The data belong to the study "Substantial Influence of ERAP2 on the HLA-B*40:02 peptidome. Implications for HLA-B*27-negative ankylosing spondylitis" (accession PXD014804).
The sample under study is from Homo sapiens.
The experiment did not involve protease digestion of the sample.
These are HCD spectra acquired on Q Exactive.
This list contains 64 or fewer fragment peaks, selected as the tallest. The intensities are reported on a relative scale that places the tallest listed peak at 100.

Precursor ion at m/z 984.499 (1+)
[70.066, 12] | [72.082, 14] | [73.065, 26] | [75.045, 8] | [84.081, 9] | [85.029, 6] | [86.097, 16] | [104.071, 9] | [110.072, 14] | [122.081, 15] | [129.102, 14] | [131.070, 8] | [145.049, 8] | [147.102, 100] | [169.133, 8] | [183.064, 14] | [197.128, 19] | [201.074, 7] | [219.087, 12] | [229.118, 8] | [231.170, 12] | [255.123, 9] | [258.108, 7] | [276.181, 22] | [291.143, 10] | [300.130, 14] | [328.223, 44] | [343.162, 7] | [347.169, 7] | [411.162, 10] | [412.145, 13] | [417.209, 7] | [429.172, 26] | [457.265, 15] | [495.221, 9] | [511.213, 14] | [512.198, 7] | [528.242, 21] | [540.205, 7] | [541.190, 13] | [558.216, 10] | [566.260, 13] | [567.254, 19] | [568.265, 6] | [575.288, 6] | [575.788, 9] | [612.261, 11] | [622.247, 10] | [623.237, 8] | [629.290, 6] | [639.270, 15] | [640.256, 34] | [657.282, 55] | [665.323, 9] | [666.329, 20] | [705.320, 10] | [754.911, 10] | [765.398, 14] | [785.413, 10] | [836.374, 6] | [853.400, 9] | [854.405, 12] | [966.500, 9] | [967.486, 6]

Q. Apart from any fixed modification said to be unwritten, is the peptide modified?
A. No, none to report.

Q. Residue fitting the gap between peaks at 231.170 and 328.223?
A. Peak-to-peak difference 97.053; matches proline (P), residue mass 97.053.

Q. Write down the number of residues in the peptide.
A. 9 residues long.

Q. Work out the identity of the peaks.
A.
231.170  y2
328.223  y3
457.265  y4
229.118  b2
343.162  b3
528.242  b5
657.282  b6
853.400  b8
511.213  b5-17
639.270  b6-18
640.256  b6-17
836.374  b8-17
629.290  a6
300.130  int(NGQ)
429.172  int(ENGQ)
70.066  immonium P
72.082  immonium V
86.097  immonium L/I

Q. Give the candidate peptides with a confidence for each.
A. VENGQEPVI (99%)

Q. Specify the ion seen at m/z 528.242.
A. The ion b5 gives the peak at m/z 528.242; it corresponds to the first 5 residues (VENGQ), charge 1+.